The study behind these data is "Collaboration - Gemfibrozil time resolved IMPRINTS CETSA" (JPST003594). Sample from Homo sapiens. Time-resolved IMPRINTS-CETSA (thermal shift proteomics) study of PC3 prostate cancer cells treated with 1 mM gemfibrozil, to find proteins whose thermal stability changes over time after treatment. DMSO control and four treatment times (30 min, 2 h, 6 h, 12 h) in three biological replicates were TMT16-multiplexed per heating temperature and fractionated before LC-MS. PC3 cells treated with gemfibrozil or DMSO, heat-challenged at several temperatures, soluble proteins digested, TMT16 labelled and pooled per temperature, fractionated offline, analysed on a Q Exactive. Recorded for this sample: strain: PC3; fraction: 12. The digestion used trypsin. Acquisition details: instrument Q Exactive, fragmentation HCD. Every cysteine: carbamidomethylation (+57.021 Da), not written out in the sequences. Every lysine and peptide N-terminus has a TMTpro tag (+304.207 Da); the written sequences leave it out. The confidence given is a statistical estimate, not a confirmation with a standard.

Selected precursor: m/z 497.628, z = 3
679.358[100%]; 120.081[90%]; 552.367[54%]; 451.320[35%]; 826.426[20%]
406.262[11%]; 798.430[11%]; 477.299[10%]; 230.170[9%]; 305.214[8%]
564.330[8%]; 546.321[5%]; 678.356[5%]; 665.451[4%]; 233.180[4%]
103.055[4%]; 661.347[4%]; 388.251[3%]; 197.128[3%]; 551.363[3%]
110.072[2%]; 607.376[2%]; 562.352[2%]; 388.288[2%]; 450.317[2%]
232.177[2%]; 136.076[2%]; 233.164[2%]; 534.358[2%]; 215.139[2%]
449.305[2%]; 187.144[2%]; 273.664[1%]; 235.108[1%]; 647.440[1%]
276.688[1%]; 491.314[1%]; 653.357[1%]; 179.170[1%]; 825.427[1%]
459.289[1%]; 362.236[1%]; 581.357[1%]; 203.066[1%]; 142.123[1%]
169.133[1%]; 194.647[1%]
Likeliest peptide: TASDFITK
Probability: 0.99
Mods: only the fixed ones | Elemental formula: C55[13C]14H113N11[15N]4O20 | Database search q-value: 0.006 | Neutral mass: 1489.862 Da
Marked peaks: 120.081 -> immonium F; 187.144 -> internal-IT-CO; 197.128 -> internal-IT-H2O; 203.066 -> internal-SD; 215.139 -> internal-IT; 276.688 -> y2²⁺; 305.214 -> whole tag; 406.262 -> b1; 449.305 -> a2; 451.320 -> y1; 459.289 -> b2-H2O; 477.299 -> b2; 534.358 -> y2-H2O; 546.321 -> b3-H2O; 552.367 -> y2; 564.330 -> b3; 647.440 -> y3-H2O; 661.347 -> b4-H2O; 665.451 -> y3; 679.358 -> b4; 798.430 -> a5; 826.426 -> b5